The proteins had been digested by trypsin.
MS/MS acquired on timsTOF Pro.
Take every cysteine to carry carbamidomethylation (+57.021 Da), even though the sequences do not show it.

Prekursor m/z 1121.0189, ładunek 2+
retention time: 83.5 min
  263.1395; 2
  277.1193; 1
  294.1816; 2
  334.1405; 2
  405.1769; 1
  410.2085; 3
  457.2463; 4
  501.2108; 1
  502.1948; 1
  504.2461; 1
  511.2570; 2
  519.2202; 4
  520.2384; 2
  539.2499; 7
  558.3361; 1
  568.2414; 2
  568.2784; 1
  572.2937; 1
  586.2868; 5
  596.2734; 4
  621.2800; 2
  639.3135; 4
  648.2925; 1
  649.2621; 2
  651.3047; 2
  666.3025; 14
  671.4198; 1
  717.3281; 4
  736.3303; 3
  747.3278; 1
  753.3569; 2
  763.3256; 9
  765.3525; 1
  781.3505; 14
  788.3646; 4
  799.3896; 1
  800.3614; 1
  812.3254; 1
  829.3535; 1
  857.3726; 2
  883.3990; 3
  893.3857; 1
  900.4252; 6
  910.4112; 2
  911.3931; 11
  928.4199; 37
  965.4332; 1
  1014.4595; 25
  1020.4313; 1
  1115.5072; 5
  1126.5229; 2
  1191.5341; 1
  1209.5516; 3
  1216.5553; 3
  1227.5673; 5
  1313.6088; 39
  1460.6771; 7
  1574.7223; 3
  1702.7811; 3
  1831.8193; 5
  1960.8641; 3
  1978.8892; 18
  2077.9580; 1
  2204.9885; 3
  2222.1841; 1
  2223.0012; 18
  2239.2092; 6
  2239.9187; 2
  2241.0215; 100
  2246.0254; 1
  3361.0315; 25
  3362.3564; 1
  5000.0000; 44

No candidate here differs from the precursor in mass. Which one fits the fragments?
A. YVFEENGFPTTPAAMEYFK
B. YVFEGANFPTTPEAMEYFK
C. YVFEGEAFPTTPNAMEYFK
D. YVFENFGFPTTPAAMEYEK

B, YVFEGANFPTTPEAMEYFK. b and y ions that find a matching peak: 12 for A, 23 for B, 13 for C and 10 for D.

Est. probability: 99%
Identified fragments: 263.1395 [b2+], 277.1193 [int(FE)], 294.1816 [y2+], 334.1405 [int(FEG)], 405.1769 [int(FEGA)], 410.2085 [b3+], 457.2463 [y3+], 511.2570 [a4+], 539.2499 [b4+], 568.2784 [y4-H2O+], 586.2868 [y4+], 596.2734 [b5+], 717.3281 [y5+], 753.3569 [a7+], 781.3505 [b7+], 788.3646 [y6+], 900.4252 [a8+], 910.4112 [b8-H2O+], 911.3931 [b8-NH3+], 928.4199 [b8+], 1014.4595 [y8+], 1115.5072 [y9+], 1126.5229 [b10+], 1209.5516 [b11-H2O+], 1216.5553 [y10+], 1227.5673 [b11+], 1313.6088 [y11+], 1460.6771 [y12+], 1574.7223 [y13+], 1702.7811 [y15+], 1831.8193 [y16+], 1960.8641 [y17-H2O+], 1978.8892 [y17+], 2077.9580 [y18+], 2241.0215 [prec+]